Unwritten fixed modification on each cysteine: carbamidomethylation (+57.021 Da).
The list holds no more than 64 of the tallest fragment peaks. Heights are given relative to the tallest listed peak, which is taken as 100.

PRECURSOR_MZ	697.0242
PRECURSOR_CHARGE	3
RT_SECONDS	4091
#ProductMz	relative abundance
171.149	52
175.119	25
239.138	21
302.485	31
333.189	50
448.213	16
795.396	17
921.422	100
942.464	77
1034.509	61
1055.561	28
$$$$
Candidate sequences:
1) (ac)-TISHTVGGFILTDEKDASR [probable]
Mods: acetylation on the N-terminus
Formula: C90H145N25O32
Precursor error: +1.0 ppm
Intensity explained: 83%
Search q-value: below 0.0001
Residues the ladder does not order: T1-G8, T12-K15, A17-S18
Assigned peaks: 175.119 (y1), 333.189 (y3), 448.213 (y4), 921.422 (y8), 1034.509 (y9), 795.396 (b8), 942.464 (b9), 1055.561 (b10), 239.138 (b2-H2O)

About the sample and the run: Sample species: Microbacterium sp. Conditions of this sample: strain: HG3. Protein cleavage by trypsin. Tandem mass spectra were obtained on Q Exactive HF.